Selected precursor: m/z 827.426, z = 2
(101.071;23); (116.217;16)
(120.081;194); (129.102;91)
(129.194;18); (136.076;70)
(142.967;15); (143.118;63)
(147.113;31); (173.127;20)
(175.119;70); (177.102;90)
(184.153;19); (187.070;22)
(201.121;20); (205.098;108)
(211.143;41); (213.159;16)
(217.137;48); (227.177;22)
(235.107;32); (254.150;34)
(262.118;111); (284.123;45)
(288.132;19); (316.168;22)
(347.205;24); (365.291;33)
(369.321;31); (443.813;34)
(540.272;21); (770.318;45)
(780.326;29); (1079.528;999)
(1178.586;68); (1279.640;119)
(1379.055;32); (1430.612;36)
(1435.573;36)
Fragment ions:
120.081	immonium F
136.076	immonium Y
173.127	internal TV-CO
175.119	y1+
177.102	a2+
201.121	internal TV
205.098	b2+
211.143	internal PL
213.159	internal LV
262.118	b3+
540.272	y10++
770.318	y7+
1079.528	y10+
1178.586	y11+
1279.640	y12+
Possible sequences:
  GFGITVPLVSC(cam)YGAGR (prob. 0.90)
Elemental formula: C74H116N20O21S
Bonds covered: 7 of 15
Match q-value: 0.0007
Observed mass: 1652.837 Da

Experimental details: Sample details: material: cell pellet. Proteins were proteolysed with trypsin. Instrument of acquisition: Q Exactive.